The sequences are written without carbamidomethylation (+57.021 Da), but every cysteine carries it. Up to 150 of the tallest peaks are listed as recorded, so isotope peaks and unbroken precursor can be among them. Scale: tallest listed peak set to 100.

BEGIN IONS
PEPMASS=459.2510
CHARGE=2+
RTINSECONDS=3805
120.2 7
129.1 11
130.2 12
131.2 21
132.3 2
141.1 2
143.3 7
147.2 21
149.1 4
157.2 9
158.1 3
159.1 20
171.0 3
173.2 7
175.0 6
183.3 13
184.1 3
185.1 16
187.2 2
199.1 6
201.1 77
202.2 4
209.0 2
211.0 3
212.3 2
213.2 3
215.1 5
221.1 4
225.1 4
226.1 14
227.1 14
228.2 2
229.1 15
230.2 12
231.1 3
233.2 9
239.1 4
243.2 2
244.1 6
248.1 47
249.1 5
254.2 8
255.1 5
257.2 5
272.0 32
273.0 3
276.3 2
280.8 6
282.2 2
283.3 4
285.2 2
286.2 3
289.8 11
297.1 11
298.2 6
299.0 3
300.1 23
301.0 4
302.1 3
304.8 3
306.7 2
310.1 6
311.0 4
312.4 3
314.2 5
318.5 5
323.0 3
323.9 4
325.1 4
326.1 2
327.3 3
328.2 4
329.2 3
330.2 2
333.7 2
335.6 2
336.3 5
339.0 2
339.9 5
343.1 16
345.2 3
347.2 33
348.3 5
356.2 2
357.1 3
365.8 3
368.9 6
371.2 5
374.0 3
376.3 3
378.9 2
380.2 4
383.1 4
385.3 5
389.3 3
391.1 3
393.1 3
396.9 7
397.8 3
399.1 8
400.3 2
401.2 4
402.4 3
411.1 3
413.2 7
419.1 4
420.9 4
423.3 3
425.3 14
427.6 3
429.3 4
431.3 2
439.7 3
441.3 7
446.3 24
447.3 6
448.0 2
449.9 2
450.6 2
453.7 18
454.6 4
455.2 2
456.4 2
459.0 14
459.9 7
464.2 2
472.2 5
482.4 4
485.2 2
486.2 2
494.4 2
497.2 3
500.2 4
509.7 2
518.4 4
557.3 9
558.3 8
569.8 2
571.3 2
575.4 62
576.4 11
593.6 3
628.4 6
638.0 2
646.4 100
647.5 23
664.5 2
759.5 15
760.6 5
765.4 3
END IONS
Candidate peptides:
- (+43.01)-DLAEVVTK 0.85
- none of these 0.15
Theoretical neutral mass: 916.4866 Da
Error: +1.0 ppm
Matched intensity: 42%
Bond coverage: 7 of 7
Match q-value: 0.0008
Protein's organism: Methylorubrum extorquens
Measured neutral mass: 916.487 Da
Fragment matches: 129.1 is y1-H2O; 130.2 is y1-NH3; 131.2 is a1; 147.2 is y1; 159.1 is b1; 248.1 is y2; 254.2 is b2-H2O; 272.0 is b2; 343.1 is b3; 347.2 is y3; 446.3 is y4; 447.3 is y4 iso1; 472.2 is b4; 557.3 is y5-H2O; 571.3 is b5; 575.4 is y5; 576.4 is y5 iso1; 646.4 is y6; 647.5 is y6 iso1; 759.5 is y7; 760.6 is y7 iso1

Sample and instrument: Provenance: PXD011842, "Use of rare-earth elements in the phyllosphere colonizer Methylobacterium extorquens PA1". Organism of origin: Methylorubrum extorquens PA1. Recorded for this sample: strain: PA1; material: bacterial cells; setting: in planta (Arabidopsis thaliana phyllosphere). The proteins were cleaved with trypsin. MS/MS on Orbitrap Fusion, fragmentation by HCD. Fragment m/z values are accurate only to about 0.5.